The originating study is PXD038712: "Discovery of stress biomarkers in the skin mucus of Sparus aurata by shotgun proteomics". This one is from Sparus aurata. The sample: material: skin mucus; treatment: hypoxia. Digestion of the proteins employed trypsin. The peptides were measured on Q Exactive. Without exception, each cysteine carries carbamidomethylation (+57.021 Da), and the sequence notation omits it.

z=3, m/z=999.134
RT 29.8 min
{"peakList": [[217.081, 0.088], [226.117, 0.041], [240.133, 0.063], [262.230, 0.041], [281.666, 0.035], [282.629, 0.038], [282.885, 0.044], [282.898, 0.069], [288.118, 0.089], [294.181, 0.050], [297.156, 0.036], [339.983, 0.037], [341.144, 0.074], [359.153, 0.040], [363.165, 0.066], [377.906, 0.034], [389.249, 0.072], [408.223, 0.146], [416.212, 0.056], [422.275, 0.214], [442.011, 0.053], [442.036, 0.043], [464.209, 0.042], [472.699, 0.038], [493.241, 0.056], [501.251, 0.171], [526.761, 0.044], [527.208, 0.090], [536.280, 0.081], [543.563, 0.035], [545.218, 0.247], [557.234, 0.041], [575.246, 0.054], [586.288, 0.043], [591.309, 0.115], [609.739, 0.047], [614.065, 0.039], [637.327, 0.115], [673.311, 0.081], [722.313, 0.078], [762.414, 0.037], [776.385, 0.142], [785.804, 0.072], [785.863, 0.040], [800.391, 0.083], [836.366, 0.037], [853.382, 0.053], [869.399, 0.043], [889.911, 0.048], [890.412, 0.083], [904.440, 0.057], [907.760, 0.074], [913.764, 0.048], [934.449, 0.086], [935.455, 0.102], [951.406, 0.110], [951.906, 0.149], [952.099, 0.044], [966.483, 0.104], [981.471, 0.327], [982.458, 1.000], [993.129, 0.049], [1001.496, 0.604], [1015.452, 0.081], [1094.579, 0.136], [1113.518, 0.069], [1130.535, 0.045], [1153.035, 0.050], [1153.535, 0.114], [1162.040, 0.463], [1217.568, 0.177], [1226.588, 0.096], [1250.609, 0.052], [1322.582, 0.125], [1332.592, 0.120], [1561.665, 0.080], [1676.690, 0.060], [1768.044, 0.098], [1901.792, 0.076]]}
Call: AADTGEKPPVKPQDNDDSEPQGQSDTIR - 99%
Chemical formula: C122H195N37O51 | Share of listed intensity explained: 53% | Cleavages seen: 16 of 27 | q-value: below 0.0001 | Source protein: Vasodilator-stimulated phosphoprotein (vaspb, A0A671V2Q8) | Protein positions: 317-344 | Organism: Sparus aurata | Observed mass: 2994.380 Da
Explained peaks: 1001.496: y9; 1162.040: y21(2+); 545.218: b6; 422.275: int(KPPV); 1217.568: y11; 501.251: y9(2+); 951.906: y17(2+) M+1; 776.385: y7; 1094.579: b11; 1332.592: y12; 591.309: y5; 1153.535: y21-NH3(2+); 951.406: y17(2+); 966.483: b10; 527.208: b6-H2O; 288.118: int(ADT); 217.081: int(DT); 890.412: b17(2+) M+1; 673.311: b7; 1015.452: y18(2+); 1561.665: y14; 1901.792: y17; 341.144: b4-H2O; 389.249: y3; 1113.518: y20(2+); 1676.690: y15; 904.440: y8; 416.212: int(TGEK); 294.181: int(PPV); 1153.035: y21-H2O(2+); 993.129: prec-H2O(3+); 889.911: b17(2+); 1130.535: y10; 226.117: int(PQ); 359.153: b4